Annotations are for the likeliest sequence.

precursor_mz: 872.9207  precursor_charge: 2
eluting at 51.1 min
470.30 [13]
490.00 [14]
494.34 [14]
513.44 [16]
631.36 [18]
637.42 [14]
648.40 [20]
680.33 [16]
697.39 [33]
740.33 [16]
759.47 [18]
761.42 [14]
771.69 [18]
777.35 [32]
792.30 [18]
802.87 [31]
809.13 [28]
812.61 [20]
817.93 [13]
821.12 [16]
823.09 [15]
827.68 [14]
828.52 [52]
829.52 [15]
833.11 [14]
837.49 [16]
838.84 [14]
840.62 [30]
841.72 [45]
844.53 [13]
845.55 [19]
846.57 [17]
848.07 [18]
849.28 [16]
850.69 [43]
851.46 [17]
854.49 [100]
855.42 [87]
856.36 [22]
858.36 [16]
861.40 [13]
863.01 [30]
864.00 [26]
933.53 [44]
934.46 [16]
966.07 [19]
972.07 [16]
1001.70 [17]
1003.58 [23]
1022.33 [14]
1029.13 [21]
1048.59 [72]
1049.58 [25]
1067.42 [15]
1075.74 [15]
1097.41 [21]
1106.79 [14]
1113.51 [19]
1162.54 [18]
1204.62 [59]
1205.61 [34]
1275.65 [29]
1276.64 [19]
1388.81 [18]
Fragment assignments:
mz,ion
648.40,y6
777.35,y7 +E
933.53,y9 +GV
1048.59,y10 +D
1204.62,y12 +GV
1275.65,y13 +A
1388.81,y14 +L
470.30,b5
697.39,b8 +AGV
812.61,b9 +D
631.36,y6-NH3
759.47,y7-H2O
513.44,a6
934.46,y9 13C
1049.58,y10 13C
1205.61,y12 13C
1276.64,y13 13C
Candidate: VADALAGVDGVEDATADR (0.90)
Elemental formula: C71H117N21O30
Calculated mass: 1743.8275 Da
Mass error: -0.4 ppm
Bonds covered: 7 of 17
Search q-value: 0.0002
Precursor neutral mass: 1743.827 Da
Residues the ladder does not order: V1-A4, G7-V8, G10-V11, D13-R18

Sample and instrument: Organism(s): Haloferax volcanii. Cells lysed by sonication; cytosolic and membrane fractions separated by ultracentrifugation; 20 µg protein by 1D SDS-PAGE, 10 gel slices, in-gel trypsin digestion; C18 nano-LC (EASY-nLC II), 86 min gradient, LTQ Orbitrap Velos Pro, label-free. Experimental condition: strain: H66; genotype: wild type; material: cells; extract: cytosolic fraction; medium: Hv-Ca medium with uracil; time: exponential phase (OD650 0.6-0.74). The enzyme used for digestion was trypsin. Instrument and fragmentation method: LTQ Orbitrap Velos, CID. Fragment m/z values are accurate only to about 0.5.